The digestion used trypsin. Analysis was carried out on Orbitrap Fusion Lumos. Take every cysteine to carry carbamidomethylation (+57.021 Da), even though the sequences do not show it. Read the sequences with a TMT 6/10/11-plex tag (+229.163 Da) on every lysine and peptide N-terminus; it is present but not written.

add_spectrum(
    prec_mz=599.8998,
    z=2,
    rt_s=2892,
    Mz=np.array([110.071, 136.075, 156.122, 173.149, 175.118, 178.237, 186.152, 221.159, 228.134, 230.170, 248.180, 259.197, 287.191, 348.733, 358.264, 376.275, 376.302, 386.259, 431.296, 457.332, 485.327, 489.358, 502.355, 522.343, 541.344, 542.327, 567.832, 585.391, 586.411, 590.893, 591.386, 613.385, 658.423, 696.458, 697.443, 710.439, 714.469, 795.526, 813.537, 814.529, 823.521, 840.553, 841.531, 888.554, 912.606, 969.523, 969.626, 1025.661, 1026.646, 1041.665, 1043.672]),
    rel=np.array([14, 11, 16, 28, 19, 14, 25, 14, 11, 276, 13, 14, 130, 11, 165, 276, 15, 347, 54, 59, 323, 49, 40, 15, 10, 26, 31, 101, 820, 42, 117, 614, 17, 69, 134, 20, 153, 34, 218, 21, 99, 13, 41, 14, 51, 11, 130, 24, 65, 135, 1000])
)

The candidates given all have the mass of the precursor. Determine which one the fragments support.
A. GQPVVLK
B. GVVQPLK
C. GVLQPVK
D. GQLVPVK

Option: B; peptide: GVVQPLK. Tally of matched b and y ions: 6 for A, 12 for B, 6 for C and 4 for D.

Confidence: 0.99
Peak labels: 228.134 is internal VQ; 230.170 is whole tag; 259.197 is a1; 287.191 is b1; 358.264 is a2; 376.275 is y1; 386.259 is b2; 457.332 is a3; 485.327 is b3; 489.358 is y2; 585.391 is a4; 586.411 is y3; 590.893 is parent-18^2+; 591.386 is parent-17^2+; 613.385 is b4; 696.458 is y4-18; 697.443 is y4-17; 710.439 is b5; 714.469 is y4; 795.526 is a6; 813.537 is y5; 814.529 is y5 isotope; 823.521 is b6; 912.606 is y6